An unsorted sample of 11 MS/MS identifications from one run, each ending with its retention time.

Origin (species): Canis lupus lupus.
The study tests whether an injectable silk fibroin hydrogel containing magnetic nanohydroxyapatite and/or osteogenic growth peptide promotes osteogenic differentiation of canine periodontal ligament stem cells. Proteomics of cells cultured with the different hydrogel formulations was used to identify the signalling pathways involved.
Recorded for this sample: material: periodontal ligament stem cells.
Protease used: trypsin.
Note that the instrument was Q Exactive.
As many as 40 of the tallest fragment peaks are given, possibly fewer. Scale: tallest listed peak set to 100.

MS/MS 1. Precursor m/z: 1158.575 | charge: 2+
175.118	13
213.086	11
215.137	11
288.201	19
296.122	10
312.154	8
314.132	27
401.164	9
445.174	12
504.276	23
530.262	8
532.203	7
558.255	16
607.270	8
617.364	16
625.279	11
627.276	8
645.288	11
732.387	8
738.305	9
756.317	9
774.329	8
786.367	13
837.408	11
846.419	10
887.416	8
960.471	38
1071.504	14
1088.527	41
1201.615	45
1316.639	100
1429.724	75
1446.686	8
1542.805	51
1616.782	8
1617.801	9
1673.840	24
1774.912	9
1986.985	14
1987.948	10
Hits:
#1 EISPDTMLLDLQNNDISELR, 99%
Assigned peaks: 1316.639 [y_11] | 1429.724 [y_12] | 1542.805 [y_13] | 1201.615 [y_10] | 1088.527 [y_9] | 960.471 [y_8] | 314.132 [int(PDT)] | 1673.840 [y_14] | 504.276 [y_4] | 288.201 [y_2] | 617.364 [y_5] | 558.255 [int(PDTML)] | 1986.985 [y_17] | 1071.504 [y_9-NH3] | 175.118 [y_1] | 445.174 [int(PDTM)] | 215.137 [a_2] | 213.086 [int(PD)] | 625.279 [b_6-H2O] | 296.122 [int(PDT-H2O)] | 846.419 [y_7] | 756.317 [b_7-H2O] | 1774.912 [y_15] | 401.164 [int(SPDT)] | 732.387 [y_6] | 774.329 [b_7] | 312.154 [b_3-H2O] | 887.416 [b_8]
RT (min): 60.7

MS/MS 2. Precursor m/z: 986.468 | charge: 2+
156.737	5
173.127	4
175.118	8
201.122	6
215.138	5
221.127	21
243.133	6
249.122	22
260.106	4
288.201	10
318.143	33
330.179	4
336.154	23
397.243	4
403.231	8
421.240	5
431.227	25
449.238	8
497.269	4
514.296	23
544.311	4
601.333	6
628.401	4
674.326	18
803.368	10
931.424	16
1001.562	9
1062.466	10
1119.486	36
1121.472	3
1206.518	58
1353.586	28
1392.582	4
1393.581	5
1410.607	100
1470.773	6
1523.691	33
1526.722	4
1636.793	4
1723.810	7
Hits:
#1 TFSLLGFSGMQEC(+57.02)PELR, 99%
Assigned peaks: 1410.607 [y_12] | 1206.518 [y_10] | 1119.486 [y_9] | 318.143 [b_3-H2O] | 1523.691 [y_13] | 1353.586 [y_11] | 431.227 [b_4-H2O] | 514.296 [y_4] | 336.154 [b_3] | 249.122 [b_2] | 221.127 [a_2] | 674.326 [y_5] | 931.424 [y_7] | 803.368 [y_6] | 288.201 [y_2] | 1062.466 [y_8] | 449.238 [b_4] | 175.118 [y_1] | 1723.810 [y_15] | 201.122 [int(SL)] | 601.333 [b_6-H2O] | 243.133 [int(EL)] | 215.138 [int(EL-CO)] | 1393.581 [y_12-NH3] | 421.240 [a_4] | 544.311 [b_5-H2O] | 260.106 [int(MQ)] | 173.127 [int(SL-CO)] | 497.269 [y_4-NH3]
RT (min): 58.7

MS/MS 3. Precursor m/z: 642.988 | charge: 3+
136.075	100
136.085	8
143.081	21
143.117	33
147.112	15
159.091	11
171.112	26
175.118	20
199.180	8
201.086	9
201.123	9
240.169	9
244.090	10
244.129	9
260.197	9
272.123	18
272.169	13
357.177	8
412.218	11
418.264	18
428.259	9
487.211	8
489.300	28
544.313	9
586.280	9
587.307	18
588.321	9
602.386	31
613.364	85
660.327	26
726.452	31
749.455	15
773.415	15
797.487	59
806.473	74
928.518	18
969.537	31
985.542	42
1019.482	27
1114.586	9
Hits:
#1 AAEASGVEDQYGFLASAIK, 99%
Assigned peaks: 136.075 [immonium Y] | 806.473 [y_8] | 602.386 [y_6] | 969.537 [y_9] | 489.300 [y_5] | 143.081 [b_2] | 418.264 [y_4] | 272.123 [b_3] | 749.455 [y_7] | 147.112 [y_1] | 244.090 [int(DQ)] | 201.123 [y_4-NH3^2] | 201.086 [int(AE)] | 260.197 [y_2] | 586.280 [b_7] | 244.129 [a_3] | 487.211 [b_6]
RT (min): 40.7

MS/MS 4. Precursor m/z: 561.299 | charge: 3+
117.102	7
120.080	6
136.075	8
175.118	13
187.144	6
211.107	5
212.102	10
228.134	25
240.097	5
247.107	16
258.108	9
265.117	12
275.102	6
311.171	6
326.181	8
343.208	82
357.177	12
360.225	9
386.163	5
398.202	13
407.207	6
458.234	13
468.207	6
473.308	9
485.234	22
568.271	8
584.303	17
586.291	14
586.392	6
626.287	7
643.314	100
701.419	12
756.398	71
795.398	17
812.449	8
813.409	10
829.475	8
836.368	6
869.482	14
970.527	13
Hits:
#1 VQEQVQTLLGQDPAR, 99%
Assigned peaks: 643.314 [y_6] | 343.208 [y_3] | 756.398 [y_7] | 228.134 [b_2] | 485.234 [b_4] | 584.303 [b_5] | 795.398 [b_7-H2O] | 869.482 [y_8] | 586.291 [y_5] | 970.527 [y_9] | 175.118 [y_1] | 458.234 [y_4] | 357.177 [b_3] | 813.409 [b_7] | 258.108 [int(QE)] | 326.181 [y_3-NH3] | 626.287 [y_6-NH3] | 468.207 [b_4-NH3] | 386.163 [int(QEQ)] | 240.097 [int(QE-H2O)] | 211.107 [b_2-NH3]
Likely co-fragmented peptide: EYQDLLNVK, charge 2, m/z 561.30; its peaks: 360.225 [y_3] | 473.308 [y_4] | 586.392 [y_5] | 701.419 [y_6] | 829.475 [y_7]
RT (min): 19.2

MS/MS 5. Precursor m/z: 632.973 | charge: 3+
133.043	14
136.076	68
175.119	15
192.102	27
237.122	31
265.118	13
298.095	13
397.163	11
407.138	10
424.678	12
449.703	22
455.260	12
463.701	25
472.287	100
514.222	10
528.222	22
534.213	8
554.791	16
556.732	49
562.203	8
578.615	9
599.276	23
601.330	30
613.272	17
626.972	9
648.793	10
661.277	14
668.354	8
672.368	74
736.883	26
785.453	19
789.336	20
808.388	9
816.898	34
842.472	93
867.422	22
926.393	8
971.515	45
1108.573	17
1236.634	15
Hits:
#1 YTC(+57.02)HVQHEGLAEPVTR, 99%
Assigned peaks: 472.287 [y_4] | 842.472 [y_8] | 672.368 [y_6] | 136.076 [immonium Y] | 556.732 [b_9^2] | 971.515 [y_9] | 816.898 [y_14^2] | 237.122 [a_2] | 601.330 [y_5] | 736.883 [y_13^2] | 463.701 [b_7^2] | 867.422 [y_15^2] | 528.222 [b_8^2] | 789.336 [b_6] | 785.453 [y_7] | 613.272 [b_10^2] | 1108.573 [y_10] | 554.791 [y_10^2] | 1236.634 [y_11] | 175.119 [y_1] | 133.043 [immonium C(cam)] | 661.277 [b_5] | 298.095 [int(C(+57.02)H)] | 265.118 [b_2] | 455.260 [y_4-NH3] | 397.163 [int(C(+57.02)HV)] | 648.793 [b_11^2] | 407.138 [b_3-H2O] | 808.388 [y_14-NH3^2] | 626.972 [precursor-H2O^3] | 578.615 [y_15^3] | 534.213 [a_4] | 668.354 [y_12^2] | 562.203 [b_4] | 926.393 [b_7]
RT (min): 9.6

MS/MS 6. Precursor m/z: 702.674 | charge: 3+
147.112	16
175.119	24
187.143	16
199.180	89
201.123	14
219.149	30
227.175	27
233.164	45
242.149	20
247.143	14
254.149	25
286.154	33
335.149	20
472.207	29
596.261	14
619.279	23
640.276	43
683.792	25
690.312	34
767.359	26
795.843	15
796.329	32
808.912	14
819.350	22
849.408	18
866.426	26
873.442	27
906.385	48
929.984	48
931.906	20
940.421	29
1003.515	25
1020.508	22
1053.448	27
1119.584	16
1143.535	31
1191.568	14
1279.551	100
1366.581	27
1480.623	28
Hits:
#1 IIGTLQNSPEFSEAFHC(+57.02)R, 99%
Assigned peaks: 1279.551 [y_10] | 199.180 [a_2] | 906.385 [y_7] | 640.276 [y_10^2] | 690.312 [y_5] | 796.329 [y_13-NH3^2] | 472.207 [y_3] | 940.421 [y_16^2] | 1480.623 [y_12] | 1053.448 [y_8] | 1366.581 [y_11] | 227.175 [b_2] | 683.792 [y_11^2] | 175.119 [y_1] | 619.279 [y_4] | 819.350 [y_6] | 242.149 [int(LQ)] | 931.906 [y_16-NH3^2] | 335.149 [y_2] | 795.843 [y_13-H2O^2]
RT (min): 24.5

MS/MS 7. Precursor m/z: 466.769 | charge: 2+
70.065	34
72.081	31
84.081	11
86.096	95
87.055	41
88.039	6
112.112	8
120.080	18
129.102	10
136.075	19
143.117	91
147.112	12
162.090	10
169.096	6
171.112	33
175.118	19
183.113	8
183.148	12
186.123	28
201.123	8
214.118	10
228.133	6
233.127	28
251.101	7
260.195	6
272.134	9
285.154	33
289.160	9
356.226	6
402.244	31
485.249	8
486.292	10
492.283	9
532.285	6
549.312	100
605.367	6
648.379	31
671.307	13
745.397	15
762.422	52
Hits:
#1 GLNVFLNR, 99%
Assigned peaks: 549.312 [y_4] | 86.096 [immonium L/I] | 143.117 [a_2] | 762.422 [y_6] | 87.055 [immonium N] | 171.112 [b_2] | 285.154 [b_3] | 402.244 [y_3] | 648.379 [y_5] | 72.081 [immonium V] | 186.123 [int(NV-CO)] | 175.118 [y_1] | 120.080 [immonium F] | 745.397 [y_6-NH3] | 214.118 [int(NV)] | 272.134 [y_2-NH3] | 289.160 [y_2] | 228.133 [int(LN)] | 532.285 [y_4-NH3]
RT (min): 20.9

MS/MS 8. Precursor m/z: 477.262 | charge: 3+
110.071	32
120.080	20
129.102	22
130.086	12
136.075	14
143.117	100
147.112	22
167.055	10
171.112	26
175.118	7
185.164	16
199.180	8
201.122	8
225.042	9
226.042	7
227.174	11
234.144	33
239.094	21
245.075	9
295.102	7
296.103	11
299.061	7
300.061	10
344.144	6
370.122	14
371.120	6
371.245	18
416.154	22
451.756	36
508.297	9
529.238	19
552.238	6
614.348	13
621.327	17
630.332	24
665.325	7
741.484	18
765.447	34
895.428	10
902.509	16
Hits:
#1 AVEDIHGLFTLSK, 99%
Assigned peaks: 143.117 [a_2] | 451.756 [y_8^2] | 765.447 [y_7] | 234.144 [y_2] | 110.071 [immonium H] | 171.112 [b_2] | 630.332 [y_11^2] | 129.102 [y_1-H2O] | 147.112 [y_1] | 120.080 [immonium F] | 621.327 [y_11-H2O^2] | 902.509 [y_8] | 130.086 [y_1-NH3] | 508.297 [y_9^2] | 245.075 [int(ED)] | 201.122 [int(LS)] | 665.325 [b_6] | 344.144 [int(VED)]
RT (min): 26.1

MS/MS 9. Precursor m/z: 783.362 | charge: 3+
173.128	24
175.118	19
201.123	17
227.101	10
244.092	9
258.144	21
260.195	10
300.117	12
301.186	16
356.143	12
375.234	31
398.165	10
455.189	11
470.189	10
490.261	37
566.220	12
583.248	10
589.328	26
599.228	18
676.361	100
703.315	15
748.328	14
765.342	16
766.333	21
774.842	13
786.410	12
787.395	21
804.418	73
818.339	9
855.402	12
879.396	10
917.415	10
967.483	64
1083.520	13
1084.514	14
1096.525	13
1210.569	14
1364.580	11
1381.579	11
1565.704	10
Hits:
#1 SLGAGPDNAPEENEYQSVDSIR, 99%
Assigned peaks: 676.361 [y_6] | 804.418 [y_7] | 967.483 [y_8] | 490.261 [y_4] | 375.234 [y_3] | 589.328 [y_5] | 173.128 [a_2] | 766.333 [b_9-NH3] | 787.395 [y_7-NH3] | 258.144 [b_3] | 175.118 [y_1] | 599.228 [int(PEENE)] | 201.123 [b_2] | 1210.569 [y_10] | 1096.525 [y_9] | 774.842 [y_13-NH3^2] | 786.410 [y_7-H2O] | 356.143 [int(PEE)] | 1381.579 [b_14] | 1565.704 [y_13] | 470.189 [int(PEEN)] | 398.165 [int(PDNA)] | 227.101 [int(PE)] | 244.092 [int(EN)]
RT (min): 18.3

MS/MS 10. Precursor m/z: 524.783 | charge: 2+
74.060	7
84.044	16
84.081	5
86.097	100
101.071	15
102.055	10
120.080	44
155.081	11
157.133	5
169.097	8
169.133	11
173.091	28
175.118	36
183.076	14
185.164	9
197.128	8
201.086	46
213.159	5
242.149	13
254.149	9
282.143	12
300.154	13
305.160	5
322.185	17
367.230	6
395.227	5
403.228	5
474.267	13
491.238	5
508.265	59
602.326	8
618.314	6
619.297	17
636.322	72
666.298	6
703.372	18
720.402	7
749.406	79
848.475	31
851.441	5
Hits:
#1 EAVLQWFR, 99%
Assigned peaks: 86.097 [immonium L/I] | 749.406 [y_5] | 636.322 [y_4] | 508.265 [y_3] | 201.086 [b_2] | 120.080 [immonium F] | 175.118 [y_1] | 848.475 [y_6] | 173.091 [a_2] | 619.297 [y_4-NH3] | 322.185 [y_2] | 84.044 [immonium E-H2O] | 101.071 [immonium Q] | 183.076 [b_2-H2O] | 300.154 [b_3] | 242.149 [int(LQ)] | 282.143 [b_3-H2O] | 102.055 [a_1] | 185.164 [int(VL-CO)] | 618.314 [y_4-H2O] | 395.227 [b_4-H2O] | 305.160 [y_2-NH3] | 491.238 [y_3-NH3] | 213.159 [int(VL)]
Likely co-fragmented peptide: VPPAINQFTQALDR, charge 3, m/z 523.95; its peaks: 197.128 [b_2] | 403.228 [y_3] | 474.267 [y_4] | 602.326 [y_5] | 703.372 [y_6] | 720.402 [b_7]
RT (min): 36.8

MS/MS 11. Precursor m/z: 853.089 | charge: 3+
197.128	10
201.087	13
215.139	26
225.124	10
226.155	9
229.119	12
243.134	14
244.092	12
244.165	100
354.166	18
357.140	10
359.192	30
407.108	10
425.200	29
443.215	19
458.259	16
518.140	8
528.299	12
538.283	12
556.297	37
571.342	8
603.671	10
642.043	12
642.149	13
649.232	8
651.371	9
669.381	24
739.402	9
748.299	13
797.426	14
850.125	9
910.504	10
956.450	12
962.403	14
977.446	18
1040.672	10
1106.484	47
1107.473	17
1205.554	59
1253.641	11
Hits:
#1 ELEALIQNLDNVVEDC(+57.02)MLVDPK, 99%
Assigned peaks: 244.165 [y_2] | 1205.554 [y_10] | 1106.484 [y_9] | 556.297 [b_5] | 359.192 [y_3] | 425.200 [b_4-H2O] | 215.139 [a_2] | 669.381 [b_6] | 443.215 [b_4] | 354.166 [b_3-H2O] | 977.446 [y_8] | 458.259 [y_4] | 243.134 [b_2] | 201.087 [int(EA)] | 538.283 [b_5-H2O] | 528.299 [a_5] | 229.119 [int(LD)] | 1253.641 [b_11] | 225.124 [b_2-H2O] | 407.108 [int(DC(+57.02)M)] | 651.371 [b_6-H2O] | 226.155 [y_2-H2O] | 571.342 [y_5]
RT (min): 66.0